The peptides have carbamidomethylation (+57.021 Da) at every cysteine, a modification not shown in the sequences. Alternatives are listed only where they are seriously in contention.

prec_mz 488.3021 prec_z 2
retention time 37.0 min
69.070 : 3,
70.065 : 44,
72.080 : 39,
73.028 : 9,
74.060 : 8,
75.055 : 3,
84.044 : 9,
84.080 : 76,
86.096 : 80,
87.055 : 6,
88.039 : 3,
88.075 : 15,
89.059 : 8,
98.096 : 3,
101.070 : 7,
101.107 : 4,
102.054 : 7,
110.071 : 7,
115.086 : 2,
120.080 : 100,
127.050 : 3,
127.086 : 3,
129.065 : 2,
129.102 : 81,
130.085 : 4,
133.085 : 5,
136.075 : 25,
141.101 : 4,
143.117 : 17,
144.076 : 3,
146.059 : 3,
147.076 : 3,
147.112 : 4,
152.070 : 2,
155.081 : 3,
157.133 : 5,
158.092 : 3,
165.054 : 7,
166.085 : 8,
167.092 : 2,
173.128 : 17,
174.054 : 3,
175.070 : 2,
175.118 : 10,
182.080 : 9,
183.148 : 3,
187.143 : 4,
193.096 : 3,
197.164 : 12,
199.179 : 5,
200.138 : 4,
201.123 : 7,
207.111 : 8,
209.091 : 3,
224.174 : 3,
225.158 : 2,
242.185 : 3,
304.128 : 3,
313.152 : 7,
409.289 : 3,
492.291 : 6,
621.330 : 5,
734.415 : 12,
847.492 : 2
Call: KILEFLGR (medium); KILEFIGR (very low); KLLEFLGR (very low)
The sequence fits with Ile and with Leu.
Assigned peaks, assuming the first: 84.044 imm E-18 | 84.080 imm K-17 | 86.096 imm L/I | 101.107 a(1) | 102.054 imm E | 120.080 imm F | 158.092 y(1)-17 | 175.118 y(1) | 224.174 b(2)-18 | 225.158 b(2)-17 | 242.185 b(2) | 492.291 y(4) | 621.330 y(5) | 734.415 y(6) | 847.492 y(7)

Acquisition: Sample details: genotype: wild type. Peptides were generated by digestion with trypsin. Fragmented using HCD.